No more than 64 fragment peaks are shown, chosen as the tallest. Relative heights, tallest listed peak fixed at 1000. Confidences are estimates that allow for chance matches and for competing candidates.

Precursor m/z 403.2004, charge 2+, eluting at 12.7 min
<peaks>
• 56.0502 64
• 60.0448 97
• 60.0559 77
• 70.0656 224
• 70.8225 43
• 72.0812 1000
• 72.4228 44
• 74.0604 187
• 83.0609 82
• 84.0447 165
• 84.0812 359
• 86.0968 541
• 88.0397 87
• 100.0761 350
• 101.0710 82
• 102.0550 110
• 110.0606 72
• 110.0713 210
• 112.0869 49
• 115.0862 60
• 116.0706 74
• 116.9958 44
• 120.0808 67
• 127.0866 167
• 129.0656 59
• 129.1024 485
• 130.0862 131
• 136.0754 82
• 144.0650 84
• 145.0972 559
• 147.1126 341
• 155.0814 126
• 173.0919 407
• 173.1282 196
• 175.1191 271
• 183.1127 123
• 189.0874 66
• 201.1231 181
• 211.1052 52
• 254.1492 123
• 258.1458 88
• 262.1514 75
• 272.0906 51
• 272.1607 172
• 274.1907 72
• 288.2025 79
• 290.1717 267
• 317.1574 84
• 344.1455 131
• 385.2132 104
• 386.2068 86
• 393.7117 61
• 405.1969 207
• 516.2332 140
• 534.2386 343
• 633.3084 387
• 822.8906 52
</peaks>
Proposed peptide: ATVEDE[+14.0157]K
How sure: 65%
Close rivals: ATVED[+14.0157]EK (20%)
The peaks do not settle the modification site.
Annotation, taking the likeliest candidate: 72.0812 (imm(V)), 74.0604 (imm(T)), 84.0447 (imm(E-H2O)), 84.0812 (imm(K-NH3)), 88.0397 (imm(D)), 102.0550 (imm(E)), 129.1024 (y1-H2O+), 130.0862 (y1-NH3+), 145.0972 (a2+), 147.1126 (y1+), 155.0814 (b2-H2O+), 173.0919 (b2+), 173.1282 (int(TV-CO)), 183.1127 (int(TV-H2O)), 201.1231 (int(TV)), 254.1492 (b3-H2O+), 272.1607 (b3+), 290.1717 (y2+), 317.1574 (y5++), 344.1455 (int(VED)), 405.1969 (y3+), 516.2332 (b5+), 534.2386 (y4+), 633.3084 (y5+)

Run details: The sample was sourced from Bos taurus. Sample details: strain: German Holstein; material: kidney cortex and medulla; medium: total mixed ration, 15% crude protein. Digestion enzyme: trypsin. These spectra were measured on Q Exactive HF.